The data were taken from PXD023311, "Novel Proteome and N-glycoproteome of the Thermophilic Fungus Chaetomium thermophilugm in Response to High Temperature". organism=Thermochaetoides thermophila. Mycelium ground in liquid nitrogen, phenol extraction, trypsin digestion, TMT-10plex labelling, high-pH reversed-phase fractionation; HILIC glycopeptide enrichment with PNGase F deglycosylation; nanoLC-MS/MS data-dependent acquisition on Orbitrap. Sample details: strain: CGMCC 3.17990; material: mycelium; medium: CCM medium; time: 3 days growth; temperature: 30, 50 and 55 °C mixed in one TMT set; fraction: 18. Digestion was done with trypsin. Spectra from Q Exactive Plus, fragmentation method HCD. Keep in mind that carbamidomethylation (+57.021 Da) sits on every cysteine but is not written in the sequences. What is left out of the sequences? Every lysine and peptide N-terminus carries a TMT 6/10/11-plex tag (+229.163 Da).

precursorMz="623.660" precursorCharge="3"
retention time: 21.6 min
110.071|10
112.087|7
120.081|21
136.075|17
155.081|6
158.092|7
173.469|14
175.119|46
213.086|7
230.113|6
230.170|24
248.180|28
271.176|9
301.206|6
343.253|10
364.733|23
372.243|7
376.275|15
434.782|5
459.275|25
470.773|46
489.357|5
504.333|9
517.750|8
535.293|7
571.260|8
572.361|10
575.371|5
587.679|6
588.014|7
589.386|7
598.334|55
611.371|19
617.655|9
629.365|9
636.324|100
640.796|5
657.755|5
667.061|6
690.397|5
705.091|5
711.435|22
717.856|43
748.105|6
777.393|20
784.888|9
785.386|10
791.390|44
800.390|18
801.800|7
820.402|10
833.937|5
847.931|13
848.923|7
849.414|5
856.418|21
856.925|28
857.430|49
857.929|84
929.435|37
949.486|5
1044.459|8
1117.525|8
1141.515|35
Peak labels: imm R-17 112.087; imm F 120.081; imm Y 136.075; y1-17 158.092; y1 175.119; internal PD 213.086; intact tag 230.170; y2-17 271.176; b1 301.206; b5^2 364.733; b2 372.243; b3 459.275; b7^2 470.773; b8^2 535.293; y9^2 571.260; b4 572.361; y4 598.334; prec-18^3 617.655; b10^2 636.324; y10-17^2 640.796; b5-17 711.435; b11^2 717.856; y13^2 784.888; y13^2 iso1 785.386; b12^2 791.390; y6 800.390; b13^2 847.931; y7 929.435; y8 1044.459; y9 1141.515
Sequences that fit: {"AASLRPDESDYFLR": "99%"}
Mods: only the fixed ones
Molecular formula: C80[13C]4H130N21[15N]O26
Monoisotopic mass: 1867.9631 Da
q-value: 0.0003
Protein: alpha-1,3-glucan synthase (CTHT_0020670, G0S3E0)
Organism: Chaetomium thermophilum
Neutral mass: 1867.958 Da